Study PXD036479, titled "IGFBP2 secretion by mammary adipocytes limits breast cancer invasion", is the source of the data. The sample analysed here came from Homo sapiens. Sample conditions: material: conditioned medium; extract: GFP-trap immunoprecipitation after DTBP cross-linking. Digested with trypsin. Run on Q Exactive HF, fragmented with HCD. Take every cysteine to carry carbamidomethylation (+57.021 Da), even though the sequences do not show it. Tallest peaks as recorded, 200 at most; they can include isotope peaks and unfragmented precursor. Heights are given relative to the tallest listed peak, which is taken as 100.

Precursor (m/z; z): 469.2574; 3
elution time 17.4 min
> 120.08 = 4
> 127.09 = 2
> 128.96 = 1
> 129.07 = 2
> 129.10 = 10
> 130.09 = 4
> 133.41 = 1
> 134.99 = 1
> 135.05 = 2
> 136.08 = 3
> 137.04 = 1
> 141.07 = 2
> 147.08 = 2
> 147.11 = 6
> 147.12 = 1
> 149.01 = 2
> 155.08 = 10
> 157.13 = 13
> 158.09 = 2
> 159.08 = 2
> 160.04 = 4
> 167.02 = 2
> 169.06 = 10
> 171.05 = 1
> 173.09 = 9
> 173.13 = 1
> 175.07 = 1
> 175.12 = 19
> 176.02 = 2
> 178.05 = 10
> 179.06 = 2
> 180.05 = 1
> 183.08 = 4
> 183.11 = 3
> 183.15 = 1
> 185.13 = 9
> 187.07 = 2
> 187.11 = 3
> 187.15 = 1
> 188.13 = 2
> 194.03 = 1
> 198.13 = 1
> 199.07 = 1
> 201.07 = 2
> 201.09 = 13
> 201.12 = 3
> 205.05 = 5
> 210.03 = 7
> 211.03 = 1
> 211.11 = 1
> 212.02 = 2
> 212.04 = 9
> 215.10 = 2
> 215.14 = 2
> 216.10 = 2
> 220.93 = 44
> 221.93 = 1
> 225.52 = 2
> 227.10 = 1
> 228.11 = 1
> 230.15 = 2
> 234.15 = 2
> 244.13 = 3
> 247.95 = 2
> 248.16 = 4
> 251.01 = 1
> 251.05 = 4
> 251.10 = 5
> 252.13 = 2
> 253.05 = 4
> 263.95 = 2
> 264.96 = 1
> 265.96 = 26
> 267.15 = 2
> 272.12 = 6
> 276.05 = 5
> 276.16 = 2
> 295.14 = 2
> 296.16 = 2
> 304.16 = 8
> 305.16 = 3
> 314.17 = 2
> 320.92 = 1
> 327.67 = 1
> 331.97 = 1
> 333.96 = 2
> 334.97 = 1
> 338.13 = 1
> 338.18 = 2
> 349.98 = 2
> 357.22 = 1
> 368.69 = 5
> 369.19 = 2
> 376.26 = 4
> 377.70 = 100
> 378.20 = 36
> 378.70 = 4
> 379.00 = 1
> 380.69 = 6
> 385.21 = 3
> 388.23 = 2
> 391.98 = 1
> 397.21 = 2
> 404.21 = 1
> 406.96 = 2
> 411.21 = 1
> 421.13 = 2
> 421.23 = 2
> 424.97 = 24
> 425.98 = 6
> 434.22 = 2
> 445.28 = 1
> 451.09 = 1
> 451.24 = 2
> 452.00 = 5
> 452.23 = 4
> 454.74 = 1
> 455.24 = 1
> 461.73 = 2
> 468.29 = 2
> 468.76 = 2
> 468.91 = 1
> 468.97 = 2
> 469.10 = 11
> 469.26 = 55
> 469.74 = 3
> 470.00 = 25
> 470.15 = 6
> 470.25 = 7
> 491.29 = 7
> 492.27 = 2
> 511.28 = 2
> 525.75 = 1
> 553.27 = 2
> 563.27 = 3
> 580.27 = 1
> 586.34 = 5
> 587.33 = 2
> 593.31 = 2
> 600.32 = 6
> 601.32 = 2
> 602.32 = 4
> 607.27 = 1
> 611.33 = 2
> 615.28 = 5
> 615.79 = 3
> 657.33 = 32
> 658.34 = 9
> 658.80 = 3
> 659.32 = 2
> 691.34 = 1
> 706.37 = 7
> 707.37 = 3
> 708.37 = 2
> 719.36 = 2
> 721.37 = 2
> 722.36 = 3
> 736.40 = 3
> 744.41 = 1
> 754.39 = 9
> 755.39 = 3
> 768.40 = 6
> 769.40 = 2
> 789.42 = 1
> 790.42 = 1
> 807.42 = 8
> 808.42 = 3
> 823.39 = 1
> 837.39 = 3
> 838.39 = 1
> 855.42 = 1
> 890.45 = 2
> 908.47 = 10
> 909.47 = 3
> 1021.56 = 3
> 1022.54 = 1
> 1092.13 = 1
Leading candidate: LAEALTTSQN[Deamidated]KTK
Chance of being right: 0.90
Close rivals: none in contention
PTMs: deamidation on N10; Theoretical neutral mass: 1404.7460 Da; Explained intensity: 20%; Cleavages seen: 10 of 12; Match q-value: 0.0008; Protein match: Inter-alpha-trypsin inhibitor heavy chain H4 (ITIH4, Q3T052); Location: 199-211; Precursor neutral mass: 1404.750 Da; Order not fixed by the main ion series: L1-A2, S8-Q9
Fragment ions: 129.10 is y1-H2O; 130.09 is y1-NH3; 147.11 is y1; 157.13 is a2; 185.13 is b2; 230.15 is y2-H2O; 248.16 is y2; 296.16 is b3-H2O; 314.17 is b3; 357.22 is a4; 376.26 is y3; 385.21 is b4; 404.21 is y7++; 454.74 is y8++; 455.24 is y8++ isotope; 469.26 is precursor+++; 491.29 is y4; 511.28 is y9++; 602.32 is y5-NH3; 611.33 is y11++; 706.37 is y6; 707.37 is y6 isotope; 708.37 is y6 2nd isotope; 789.42 is y7-H2O; 790.42 is y7-H2O isotope; 807.42 is y7; 808.42 is y7 isotope; 908.47 is y8; 909.47 is y8 isotope; 1021.56 is y9